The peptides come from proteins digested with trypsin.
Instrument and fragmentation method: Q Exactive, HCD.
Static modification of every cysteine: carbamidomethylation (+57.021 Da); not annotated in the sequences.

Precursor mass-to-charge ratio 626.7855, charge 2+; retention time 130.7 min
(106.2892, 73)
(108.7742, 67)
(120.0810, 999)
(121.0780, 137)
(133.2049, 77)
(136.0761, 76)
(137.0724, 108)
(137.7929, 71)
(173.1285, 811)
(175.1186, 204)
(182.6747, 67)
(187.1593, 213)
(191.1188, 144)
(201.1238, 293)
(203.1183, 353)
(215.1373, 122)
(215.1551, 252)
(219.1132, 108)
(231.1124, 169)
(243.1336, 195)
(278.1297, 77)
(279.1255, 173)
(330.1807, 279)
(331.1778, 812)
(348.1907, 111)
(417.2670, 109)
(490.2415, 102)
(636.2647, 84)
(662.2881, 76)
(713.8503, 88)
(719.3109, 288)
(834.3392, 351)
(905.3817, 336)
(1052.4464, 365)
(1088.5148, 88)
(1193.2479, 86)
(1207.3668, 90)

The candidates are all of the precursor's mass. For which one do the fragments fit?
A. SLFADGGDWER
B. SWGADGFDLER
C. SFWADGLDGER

SLFADGGDWER, listed as A. b and y ions matched to peaks: 9 for A, 1 for B and 1 for C.

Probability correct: 0.99
Fragment matches:
m/z 120.0810: immonium F
m/z 173.1285: a(2)
m/z 175.1186: y(1)
m/z 191.1188: int. FA-CO
m/z 201.1238: b(2)
m/z 219.1132: int. FA
m/z 330.1807: b(3)-H2O
m/z 348.1907: b(3)
m/z 490.2415: y(3)
m/z 662.2881: y(5)
m/z 719.3109: y(6)
m/z 834.3392: y(7)
m/z 905.3817: y(8)
m/z 1052.4464: y(9)